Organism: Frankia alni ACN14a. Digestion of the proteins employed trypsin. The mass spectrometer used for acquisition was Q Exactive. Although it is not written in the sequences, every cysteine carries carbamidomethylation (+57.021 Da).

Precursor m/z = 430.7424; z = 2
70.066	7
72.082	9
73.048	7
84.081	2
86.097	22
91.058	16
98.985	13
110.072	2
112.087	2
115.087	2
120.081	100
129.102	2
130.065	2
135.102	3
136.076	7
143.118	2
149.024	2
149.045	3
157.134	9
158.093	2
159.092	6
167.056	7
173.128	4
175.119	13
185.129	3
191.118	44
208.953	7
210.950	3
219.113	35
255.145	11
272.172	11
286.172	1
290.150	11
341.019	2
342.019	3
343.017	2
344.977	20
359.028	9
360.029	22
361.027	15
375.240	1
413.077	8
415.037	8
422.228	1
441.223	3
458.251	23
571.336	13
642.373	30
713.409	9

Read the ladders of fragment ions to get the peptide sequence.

The 2+ precursor ion, m/z 430.7424, has neutral mass 859.470 Da.

y series | from C-terminus | start H2O + H+ (19.018):
y1 175.119: +156.101 = R
y2 272.172: +97.053 = P
y3 458.251: +186.079 = W
y4 571.336: +113.085 = L/I
y5 642.373: +71.037 = A
y6 713.409: +71.036 = A
Subtract the last y ion from the whole peptide (MH+): 147.07 = F

With a proton (1.007) as the starting point, the b ladder from the N-terminus reads:
b2 219.113: +218.106 = a gap (could be A + F, in either order)
b3 290.150: +71.037 = A

Answer: the peptide is FAAIWPR, with calculated mass 859.470 Da. The mass differences alone cannot distinguish L from I.

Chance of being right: 99%
Assigned peaks:
| m/z | ion |
|---|---|
| 70.066 | P immonium |
| 86.097 | L/I immonium |
| 112.087 | R-NH3 immonium |
| 120.081 | F immonium |
| 157.134 | internal AI-CO |
| 158.093 | y1-NH3 |
| 159.092 | W immonium |
| 175.119 | y1 |
| 185.129 | internal AI |
| 191.118 | a2 |
| 219.113 | b2 |
| 255.145 | y2-NH3 |
| 272.172 | y2 |
| 286.172 | y4^2+ |
| 290.150 | b3 |
| 422.228 | prec-NH3^2+ |
| 441.223 | y3-NH3 |
| 458.251 | y3 |
| 571.336 | y4 |
| 642.373 | y5 |
| 713.409 | y6 |